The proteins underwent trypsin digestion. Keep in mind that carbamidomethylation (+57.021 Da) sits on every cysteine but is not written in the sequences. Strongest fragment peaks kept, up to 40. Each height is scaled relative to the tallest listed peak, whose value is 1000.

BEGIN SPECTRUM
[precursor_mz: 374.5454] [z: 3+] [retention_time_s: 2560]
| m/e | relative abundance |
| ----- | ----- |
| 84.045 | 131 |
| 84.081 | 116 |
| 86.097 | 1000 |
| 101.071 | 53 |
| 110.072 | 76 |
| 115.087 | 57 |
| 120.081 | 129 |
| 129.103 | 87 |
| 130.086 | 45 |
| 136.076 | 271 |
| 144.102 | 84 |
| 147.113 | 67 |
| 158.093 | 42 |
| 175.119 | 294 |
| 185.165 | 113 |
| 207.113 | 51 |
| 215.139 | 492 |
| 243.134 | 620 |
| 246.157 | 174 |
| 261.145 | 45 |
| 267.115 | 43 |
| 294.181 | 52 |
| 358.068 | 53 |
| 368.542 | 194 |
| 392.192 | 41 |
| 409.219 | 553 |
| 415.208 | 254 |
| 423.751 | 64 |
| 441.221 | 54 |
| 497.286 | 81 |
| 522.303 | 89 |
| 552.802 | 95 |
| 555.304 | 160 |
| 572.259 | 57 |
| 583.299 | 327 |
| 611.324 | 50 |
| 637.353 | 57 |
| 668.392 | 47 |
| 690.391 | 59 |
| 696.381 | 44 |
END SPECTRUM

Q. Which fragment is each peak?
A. 175.119 -> y1 | 246.157 -> y2 | 409.219 -> y3 | 522.303 -> y4 | 690.391 -> y6 | 423.751 -> y7(2+) | 497.286 -> y8(2+) | 158.093 -> y1-17 | 392.192 -> y3-17 | 415.208 -> b3-17 | 583.299 -> b5-17 | 696.381 -> b6-17 | 101.071 -> a1 | 368.542 -> precursor-18(3+) | 84.045 -> immonium Q-17 | 86.097 -> immonium L/I | 120.081 -> immonium F | 136.076 -> immonium Y

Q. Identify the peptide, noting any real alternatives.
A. QFRPAIYAR, high, 99%

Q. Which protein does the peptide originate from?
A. Metalloendopeptidase like protein (NCTC13338_01021, A0A377IRH3, Helicobacter pylori), residues 479 to 487 (shared; other genes: 37).

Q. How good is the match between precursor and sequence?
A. The m/z should be 374.5453 in theory, so the error is +0.2 ppm.